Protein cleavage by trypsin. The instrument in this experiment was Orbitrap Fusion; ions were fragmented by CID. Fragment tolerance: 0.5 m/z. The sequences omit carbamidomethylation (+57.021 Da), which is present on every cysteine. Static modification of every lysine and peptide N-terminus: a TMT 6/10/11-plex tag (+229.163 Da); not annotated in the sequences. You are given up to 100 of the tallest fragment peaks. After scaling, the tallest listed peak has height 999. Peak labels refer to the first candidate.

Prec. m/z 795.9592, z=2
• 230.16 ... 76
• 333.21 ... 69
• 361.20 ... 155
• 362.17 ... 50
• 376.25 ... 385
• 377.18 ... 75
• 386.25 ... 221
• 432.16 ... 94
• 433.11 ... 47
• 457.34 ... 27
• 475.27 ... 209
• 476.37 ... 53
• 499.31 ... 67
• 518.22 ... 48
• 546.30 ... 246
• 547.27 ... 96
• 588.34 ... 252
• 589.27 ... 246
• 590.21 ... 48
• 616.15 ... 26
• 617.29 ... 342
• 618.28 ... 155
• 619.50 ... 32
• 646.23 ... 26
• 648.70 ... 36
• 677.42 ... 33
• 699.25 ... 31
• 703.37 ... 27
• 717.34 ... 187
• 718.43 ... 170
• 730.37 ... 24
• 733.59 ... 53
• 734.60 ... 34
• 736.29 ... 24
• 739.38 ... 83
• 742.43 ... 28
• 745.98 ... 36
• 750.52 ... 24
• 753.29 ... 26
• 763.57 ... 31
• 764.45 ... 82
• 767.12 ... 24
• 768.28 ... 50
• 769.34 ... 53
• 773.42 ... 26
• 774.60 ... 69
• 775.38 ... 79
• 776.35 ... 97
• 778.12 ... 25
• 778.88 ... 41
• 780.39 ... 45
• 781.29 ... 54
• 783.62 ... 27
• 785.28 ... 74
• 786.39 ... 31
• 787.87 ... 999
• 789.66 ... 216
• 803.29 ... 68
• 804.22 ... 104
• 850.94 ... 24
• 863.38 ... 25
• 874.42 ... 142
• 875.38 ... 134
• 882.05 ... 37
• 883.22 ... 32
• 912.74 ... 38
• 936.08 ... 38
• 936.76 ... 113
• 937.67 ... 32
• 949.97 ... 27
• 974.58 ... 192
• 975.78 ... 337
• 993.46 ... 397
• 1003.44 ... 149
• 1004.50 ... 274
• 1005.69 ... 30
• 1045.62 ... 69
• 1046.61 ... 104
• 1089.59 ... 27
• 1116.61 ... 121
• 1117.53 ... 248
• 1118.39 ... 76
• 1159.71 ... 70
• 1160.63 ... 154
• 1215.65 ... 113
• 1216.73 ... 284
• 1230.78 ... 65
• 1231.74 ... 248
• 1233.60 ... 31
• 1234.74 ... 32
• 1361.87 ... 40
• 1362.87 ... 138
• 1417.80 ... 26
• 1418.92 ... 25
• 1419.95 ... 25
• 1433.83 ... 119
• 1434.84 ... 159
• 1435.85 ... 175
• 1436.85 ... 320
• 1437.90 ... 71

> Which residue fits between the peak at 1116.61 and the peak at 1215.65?
It works out to 99.04, which fits valine (V) (residue mass 99.07).

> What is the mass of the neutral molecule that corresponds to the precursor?
From (m/z − 1.00728) × 2 we get 1589.904 Da.

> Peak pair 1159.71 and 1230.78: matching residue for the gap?
They sit 71.07 apart, and that matches alanine (A) (residue mass 71.04).

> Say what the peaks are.
- 376.25: y1
- 475.27: y2
- 588.34: y3
- 717.34: y4
- 974.58: y6
- 1045.62: y7
- 1159.71: y8
- 1230.78: y9
- 361.20: b1
- 432.16: b2
- 546.30: b3
- 617.29: b4
- 803.29: b5
- 874.42: b6
- 1003.44: b7
- 1116.61: b8
- 1215.65: b9
- 457.34: y2-H2O
- 785.28: b5-H2O
- 333.21: a1
- 518.22: a3
- 775.38: a5
- 787.87: precursor-NH3^2
- 362.17: b1+i
- 377.18: y1+i
- 476.37: y2+i
- 547.27: b3+i
- 618.28: b4+i

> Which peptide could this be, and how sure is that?
MANAWAELVK (0.99)

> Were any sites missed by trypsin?
Count: 0.

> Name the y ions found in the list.
y1, y2, y3, y4, y6, y7, y8 and y9.

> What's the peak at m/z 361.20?
m/z 361.20 is b1: the first residue (M), charge 1+.

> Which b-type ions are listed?
b1, b2, b3, b4, b5, b6, b7, b8 and b9.